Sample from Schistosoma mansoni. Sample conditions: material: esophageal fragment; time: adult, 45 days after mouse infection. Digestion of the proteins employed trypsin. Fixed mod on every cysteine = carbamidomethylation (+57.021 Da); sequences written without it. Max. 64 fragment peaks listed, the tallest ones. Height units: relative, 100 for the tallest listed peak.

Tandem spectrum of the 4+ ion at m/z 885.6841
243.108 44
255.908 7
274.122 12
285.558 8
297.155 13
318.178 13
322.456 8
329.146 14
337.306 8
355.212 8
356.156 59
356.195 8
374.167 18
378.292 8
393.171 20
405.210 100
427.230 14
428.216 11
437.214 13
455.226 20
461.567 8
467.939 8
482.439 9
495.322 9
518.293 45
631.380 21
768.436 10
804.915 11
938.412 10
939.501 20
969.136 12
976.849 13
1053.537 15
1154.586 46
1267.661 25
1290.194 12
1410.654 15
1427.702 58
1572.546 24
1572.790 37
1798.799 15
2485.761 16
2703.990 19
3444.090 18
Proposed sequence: GTNTVNQICQGVHEGGIFSLCLTNNGHLISGGGK
Match probability: 90%
Formula: C148H239N47O50S2; Precursor error: +0.8 ppm; Share of listed intensity explained: 55%; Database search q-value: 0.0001; Residues whose order the peaks leave open: G1-T4, V5-L20, C21-L22, N25-G26, G31-K34
Ion assignments: 243.11 int(NQ), 274.12 int(IC), 318.18 y4, 356.16 b4-H2O, 356.20 int(NQI), 374.17 b4, 405.21 y5, 455.23 b5-H2O, 518.29 y6, 631.38 y7, 768.44 y8, 939.50 y10, 1053.54 y11, 1154.59 y12, 1427.70 y14